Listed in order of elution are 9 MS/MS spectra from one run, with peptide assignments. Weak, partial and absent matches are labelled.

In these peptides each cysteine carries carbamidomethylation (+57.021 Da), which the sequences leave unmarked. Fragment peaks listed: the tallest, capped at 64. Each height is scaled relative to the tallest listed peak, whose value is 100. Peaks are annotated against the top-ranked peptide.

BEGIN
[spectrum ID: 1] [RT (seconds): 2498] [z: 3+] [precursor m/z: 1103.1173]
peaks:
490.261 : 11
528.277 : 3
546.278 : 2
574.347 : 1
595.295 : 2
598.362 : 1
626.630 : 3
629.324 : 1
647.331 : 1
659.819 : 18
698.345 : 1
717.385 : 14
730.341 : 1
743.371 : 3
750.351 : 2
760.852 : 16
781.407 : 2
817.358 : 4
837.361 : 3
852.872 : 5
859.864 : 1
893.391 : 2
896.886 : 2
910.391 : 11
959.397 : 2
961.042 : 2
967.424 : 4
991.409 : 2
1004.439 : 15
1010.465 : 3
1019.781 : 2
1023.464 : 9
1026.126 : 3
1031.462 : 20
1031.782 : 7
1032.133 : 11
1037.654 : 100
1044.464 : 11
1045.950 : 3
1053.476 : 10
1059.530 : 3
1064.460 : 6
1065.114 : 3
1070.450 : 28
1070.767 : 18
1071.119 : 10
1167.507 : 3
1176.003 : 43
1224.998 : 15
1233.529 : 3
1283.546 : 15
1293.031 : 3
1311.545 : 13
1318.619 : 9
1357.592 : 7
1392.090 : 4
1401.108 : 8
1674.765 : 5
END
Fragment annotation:
490.261: y4
717.385: y7
595.295: y11^2+
1318.619: y12
659.819: y12^2+
760.852: y14^2+
647.331: b6
852.872: y16-98^2+
910.391: y17-98^2+
1224.998: y22-98^2+
528.277: b5-18
629.324: b6-18
743.371: b7-18
546.278: b10-17^2+
1070.450: p-98^3+
Best match: TPLSFTNPLHS(ph)DDS(ph)DSDERNSDGAVTQNK - more likely than not, 70%; T(ph)PLSFTNPLHSDDS(ph)DSDERNSDGAVTQNK - less likely, 10%; TPLSFTNPLHS(ph)DDSDS(ph)DERNSDGAVTQNK - less likely, 5%
Same sequence; the site is what is uncertain.
From protein: Tyrosine-protein phosphatase non-receptor type 12 (PTPN12, Q05209)

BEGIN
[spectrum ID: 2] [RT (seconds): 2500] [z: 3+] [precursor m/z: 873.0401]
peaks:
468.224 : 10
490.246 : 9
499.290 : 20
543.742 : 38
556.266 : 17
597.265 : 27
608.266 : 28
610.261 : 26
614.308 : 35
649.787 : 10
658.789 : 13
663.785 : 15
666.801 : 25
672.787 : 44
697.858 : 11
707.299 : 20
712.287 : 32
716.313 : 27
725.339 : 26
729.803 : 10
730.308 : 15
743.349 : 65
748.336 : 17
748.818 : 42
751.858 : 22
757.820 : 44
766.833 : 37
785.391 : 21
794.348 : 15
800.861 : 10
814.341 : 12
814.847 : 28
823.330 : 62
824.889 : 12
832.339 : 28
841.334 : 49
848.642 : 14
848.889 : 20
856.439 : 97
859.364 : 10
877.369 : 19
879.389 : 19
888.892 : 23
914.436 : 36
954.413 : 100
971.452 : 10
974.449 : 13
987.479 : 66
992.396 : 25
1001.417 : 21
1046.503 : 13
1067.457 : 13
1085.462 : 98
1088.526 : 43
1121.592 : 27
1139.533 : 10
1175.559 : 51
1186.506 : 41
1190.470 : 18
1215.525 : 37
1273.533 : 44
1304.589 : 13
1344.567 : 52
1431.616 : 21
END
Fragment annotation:
597.265: y5
712.287: y6
841.334: y7
954.413: y8
1085.462: y9
1186.506: y10
1273.533: y11
468.224: b4
785.391: b7
914.436: b8
971.452: b9
543.742: b10^2+
1215.525: b11
608.266: b11^2+
1344.567: b12
672.787: b12^2+
1431.616: b13
716.313: b13^2+
766.833: b14^2+
832.339: b15^2+
888.892: b16^2+
499.290: y5-98
614.308: y6-98
743.349: y7-98
823.330: y7-18
856.439: y8-98
987.479: y9-98
1067.457: y9-18
1088.526: y10-98
1175.559: y11-98
1304.589: y12-98
663.785: b12-18^2+
707.299: b13-18^2+
757.820: b14-18^2+
Best match: SKDHFGLEGDEESTMLEDSVS(ph)PK - highly likely, 90%; SKDHFGLEGDEESTMLEDS(ph)VSPK - less likely, 10%
Same sequence; the site is what is uncertain.
Molecular formula: C106H166N27O46PS | Share of listed intensity explained: 72% | Cleavages seen: 13 of 22 | From protein: Talin-1 (TLN1, Q9Y490) | Order taken from the database: S1-H4, F5-L7, S19-K23

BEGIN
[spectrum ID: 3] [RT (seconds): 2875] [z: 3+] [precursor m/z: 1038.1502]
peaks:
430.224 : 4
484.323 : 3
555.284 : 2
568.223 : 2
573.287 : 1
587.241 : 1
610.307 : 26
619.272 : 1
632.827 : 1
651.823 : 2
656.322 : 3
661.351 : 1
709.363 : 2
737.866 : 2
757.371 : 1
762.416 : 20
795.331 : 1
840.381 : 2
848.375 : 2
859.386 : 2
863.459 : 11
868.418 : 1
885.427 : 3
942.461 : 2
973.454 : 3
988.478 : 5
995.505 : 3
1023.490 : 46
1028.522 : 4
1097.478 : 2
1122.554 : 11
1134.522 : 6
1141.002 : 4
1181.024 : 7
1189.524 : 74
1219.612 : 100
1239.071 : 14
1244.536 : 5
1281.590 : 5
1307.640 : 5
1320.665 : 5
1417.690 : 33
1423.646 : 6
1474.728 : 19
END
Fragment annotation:
762.416: y6
863.459: y7
1023.490: y8
1122.554: y9
1219.612: y10
610.307: y10^2+
1320.665: y11
1417.690: y12
709.363: y12^2+
1474.728: y13
737.866: y13^2+
573.287: b6
1028.522: b10
1423.646: b13
848.375: b16^2+
651.823: y11-18^2+
555.284: b6-18
656.322: b7-18
Best match: VSGTLDTPEKT(ph)VDSQGPTPVCTPTFLER - about even, 55%; VSGTLDT(ph)PEKTVDSQGPTPVCTPTFLER - less likely, 20%; VSGTLDTPEKTVDS(ph)QGPTPVCTPTFLER - less likely, 15%
Same sequence; the site is what is uncertain.
From protein: MKI67 FHA domain-interacting nucleolar phosphoprotein (NIFK, Q9BYG3)

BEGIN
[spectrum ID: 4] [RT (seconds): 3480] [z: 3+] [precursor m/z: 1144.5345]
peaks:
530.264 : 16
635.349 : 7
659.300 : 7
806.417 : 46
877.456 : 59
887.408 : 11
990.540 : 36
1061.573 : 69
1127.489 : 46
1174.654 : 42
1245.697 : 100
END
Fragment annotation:
635.349: y5
806.417: y7
877.456: y8
990.540: y9
1061.573: y10
1174.654: y11
1245.697: y12
Best match: Y(ph)RTSGSDEEQEGAGAINQNVALAIAGNNFNLK - less likely, 20%; YRTSGS(ph)DEEQEGAGAINQNVALAIAGNNFNLK - less likely, 15%; YRTS(ph)GSDEEQEGAGAINQNVALAIAGNNFNLK - less likely, 15%; YRT(ph)SGSDEEQEGAGAINQNVALAIAGNNFNLK - less likely, 10%
Same sequence; the site is what is uncertain.

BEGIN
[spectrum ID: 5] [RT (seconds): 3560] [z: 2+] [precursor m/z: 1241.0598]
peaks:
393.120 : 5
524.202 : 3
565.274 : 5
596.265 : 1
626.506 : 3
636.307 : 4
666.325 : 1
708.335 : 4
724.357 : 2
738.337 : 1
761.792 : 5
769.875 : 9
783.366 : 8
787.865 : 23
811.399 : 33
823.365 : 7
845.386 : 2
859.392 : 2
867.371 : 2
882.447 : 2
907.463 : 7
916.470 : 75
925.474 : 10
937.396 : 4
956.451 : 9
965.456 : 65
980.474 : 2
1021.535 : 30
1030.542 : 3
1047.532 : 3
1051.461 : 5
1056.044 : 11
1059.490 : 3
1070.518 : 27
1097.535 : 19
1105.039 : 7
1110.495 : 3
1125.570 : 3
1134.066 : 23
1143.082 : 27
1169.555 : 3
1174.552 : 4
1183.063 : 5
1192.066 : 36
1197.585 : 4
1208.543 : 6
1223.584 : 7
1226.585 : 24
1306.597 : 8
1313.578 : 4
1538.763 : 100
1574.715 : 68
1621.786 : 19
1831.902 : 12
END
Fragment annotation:
565.274: y5
636.307: y6
783.366: y7
882.447: y8
1097.535: y11
1226.585: y12
1538.763: y15
769.875: y15^2+
965.456: y18^2+
1070.518: y20^2+
1621.786: y16-98
811.399: y16-98^2+
1831.902: y18-98
916.470: y18-98^2+
956.451: y18-18^2+
1021.535: y20-98^2+
1105.039: y21-98^2+
845.386: b8-98
1192.066: p-98^2+
Best match: SSS(ph)PIPLT(ph)PSKEGSAVFAGFEGR - highly likely, 85%; S(ph)SSPIPLT(ph)PSKEGSAVFAGFEGR - less likely, 10%
Same sequence; the site is what is uncertain.
Molecular formula: C103H163N27O40P2 | Share of listed intensity explained: 64% | Cleavages seen: 9 of 22 | From protein: MSL complex subunit 3 (MSL3, Q8N5Y2) | Order taken from the database: S1-S3, P4-I5, P6-T8, P9-K11, G13-A15, G19-R23

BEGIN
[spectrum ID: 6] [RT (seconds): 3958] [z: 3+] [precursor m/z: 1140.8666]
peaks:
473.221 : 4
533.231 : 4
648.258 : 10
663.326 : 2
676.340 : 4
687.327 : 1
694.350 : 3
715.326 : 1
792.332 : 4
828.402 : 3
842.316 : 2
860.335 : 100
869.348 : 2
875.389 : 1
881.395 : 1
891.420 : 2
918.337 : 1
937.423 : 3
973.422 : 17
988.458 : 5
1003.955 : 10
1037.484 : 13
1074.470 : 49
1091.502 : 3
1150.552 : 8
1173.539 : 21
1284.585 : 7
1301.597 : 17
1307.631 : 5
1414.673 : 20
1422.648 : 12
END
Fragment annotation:
533.231: y4
648.258: y5
860.335: y7
973.422: y8
1074.470: y9
1173.539: y10
1301.597: y11
1414.673: y12
792.332: b7
694.350: b7-98
Best match: INSS(ph)PNVNTTASGVEDLNIIQVTIPDDDNER - more likely than not, 70%; INS(ph)SPNVNTTASGVEDLNIIQVTIPDDDNER - less likely, 20%
Same sequence; the site is what is uncertain.
From protein: General transcription factor II-I (GTF2I, P78347)

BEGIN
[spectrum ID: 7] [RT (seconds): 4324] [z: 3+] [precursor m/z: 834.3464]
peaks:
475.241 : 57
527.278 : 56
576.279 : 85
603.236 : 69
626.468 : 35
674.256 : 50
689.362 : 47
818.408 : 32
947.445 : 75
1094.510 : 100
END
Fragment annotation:
689.362: b6
818.408: b7
947.445: b8
1094.510: b9
Best match: LAFKDNEEFESSFES(ph)AGNM(ox)PR - about even, 55%

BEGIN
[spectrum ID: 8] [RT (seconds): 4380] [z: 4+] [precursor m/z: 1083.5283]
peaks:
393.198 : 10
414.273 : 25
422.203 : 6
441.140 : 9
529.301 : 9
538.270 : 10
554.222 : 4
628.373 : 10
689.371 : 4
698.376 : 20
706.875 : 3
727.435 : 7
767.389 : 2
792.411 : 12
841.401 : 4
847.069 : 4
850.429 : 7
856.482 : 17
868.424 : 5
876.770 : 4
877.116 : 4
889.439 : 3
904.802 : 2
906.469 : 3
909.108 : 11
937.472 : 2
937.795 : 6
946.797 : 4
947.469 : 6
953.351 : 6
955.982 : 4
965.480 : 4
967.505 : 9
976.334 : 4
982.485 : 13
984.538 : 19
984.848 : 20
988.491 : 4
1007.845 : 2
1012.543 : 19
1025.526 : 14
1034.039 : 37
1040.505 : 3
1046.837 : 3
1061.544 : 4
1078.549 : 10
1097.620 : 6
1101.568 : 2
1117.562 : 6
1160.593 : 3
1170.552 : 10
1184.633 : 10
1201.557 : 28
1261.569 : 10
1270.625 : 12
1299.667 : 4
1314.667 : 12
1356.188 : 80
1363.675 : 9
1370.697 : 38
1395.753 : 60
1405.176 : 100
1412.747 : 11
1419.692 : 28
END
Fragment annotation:
414.273: y4
529.301: y5
628.373: y6
727.435: y7
856.482: y8
984.538: y9
1097.620: y10
1184.633: y11
1395.753: y13
698.376: y13^2+
1170.552: b11
967.505: y9-17
689.371: y13-18^2+
982.485: b18-98^2+
1419.692: b26-98^2+
Best match: S(ph)HSVGGPLQNIDFTQRPFHGIS(ph)TVSLPNSLQEVVDPLGK - less likely, 25%; S(ph)HSVGGPLQNIDFTQRPFHGIST(ph)VSLPNSLQEVVDPLGK - less likely, 15%; S(ph)HS(ph)VGGPLQNIDFTQRPFHGISTVSLPNSLQEVVDPLGK - less likely, 10%; S(ph)HSVGGPLQNIDFT(ph)QRPFHGISTVSLPNSLQEVVDPLGK - less likely, 10%
Same sequence; the site is what is uncertain.

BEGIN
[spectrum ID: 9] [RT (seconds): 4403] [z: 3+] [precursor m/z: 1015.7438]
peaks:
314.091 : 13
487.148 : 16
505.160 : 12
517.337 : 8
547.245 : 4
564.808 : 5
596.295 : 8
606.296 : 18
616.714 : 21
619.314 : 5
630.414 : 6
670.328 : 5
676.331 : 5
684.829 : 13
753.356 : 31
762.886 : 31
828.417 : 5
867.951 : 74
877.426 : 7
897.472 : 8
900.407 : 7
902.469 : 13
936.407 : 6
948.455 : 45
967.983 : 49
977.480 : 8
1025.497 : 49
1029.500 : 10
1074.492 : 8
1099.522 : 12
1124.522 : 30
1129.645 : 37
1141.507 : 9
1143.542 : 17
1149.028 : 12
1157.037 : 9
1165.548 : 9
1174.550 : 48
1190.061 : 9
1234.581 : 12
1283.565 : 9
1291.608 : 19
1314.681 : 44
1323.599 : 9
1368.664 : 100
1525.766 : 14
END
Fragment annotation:
606.296: y5
753.356: y6
1029.500: y8
1143.542: y9
1368.664: y11
684.829: y11^2+
762.886: y12^2+
867.951: y14^2+
1074.492: y17^2+
505.160: b4
676.331: y11-17^2+
902.469: y15-98^2+
967.983: y16-98^2+
1025.497: y17-98^2+
487.148: b4-18
Best match: (ac)-MEDSMDM(ox)DMS(ph)PLRPQNYLFGCELK - about even, 55%; (ac)-MEDSM(ox)DMDMS(ph)PLRPQNYLFGCELK - less likely, 35%
Same sequence; the site is what is uncertain.
From protein: Nucleophosmin (NPM1, P06748)

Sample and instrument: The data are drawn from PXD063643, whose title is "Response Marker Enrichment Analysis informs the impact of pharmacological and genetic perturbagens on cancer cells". organism=Homo sapiens. Sample details: strain: P31/FUJ; material: acute myeloid leukaemia cell line cells; health: acute myeloid leukaemia; treatment: cytarabine; dose: 2 µM; time: 24 h; extract: phosphopeptide enrichment (TiO2). Digestion enzyme: trypsin. Measurements were performed with Q Exactive as the instrument.